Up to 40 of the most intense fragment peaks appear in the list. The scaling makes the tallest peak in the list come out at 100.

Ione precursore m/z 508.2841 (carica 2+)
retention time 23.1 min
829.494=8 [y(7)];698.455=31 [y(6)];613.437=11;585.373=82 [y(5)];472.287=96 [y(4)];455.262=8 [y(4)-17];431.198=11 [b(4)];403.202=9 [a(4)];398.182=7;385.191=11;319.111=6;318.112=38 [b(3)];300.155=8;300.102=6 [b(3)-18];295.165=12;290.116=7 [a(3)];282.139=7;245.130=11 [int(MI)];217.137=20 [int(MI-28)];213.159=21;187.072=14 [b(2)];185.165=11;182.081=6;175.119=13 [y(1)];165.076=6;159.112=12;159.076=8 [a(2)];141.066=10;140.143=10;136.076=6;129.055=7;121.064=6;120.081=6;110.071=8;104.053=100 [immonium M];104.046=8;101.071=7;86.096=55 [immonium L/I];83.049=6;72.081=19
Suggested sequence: ADMILPISR
Probability correct: 99%
Next best: none close
Mods: none
Chemical formula: C44H78N12O13S
Precursor error: +0.4 ppm
Explained intensity: 71%
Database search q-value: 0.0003
Neutral mass: 1014.554 Da
Residues the ladder does not order: A1-D2, P6-S8

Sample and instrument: Experimental condition: organism: Arabidopsis thaliana; strain: Columbia; material: native 2D gel piece of submerged culture medium; genotype: wild type; medium: B5 liquid medium with 1% sucrose; extract: in-gel Lys-C/trypsin digest. For digestion, trypsin was used. Mass spectrometer: Q Exactive. Fragmentation method: HCD.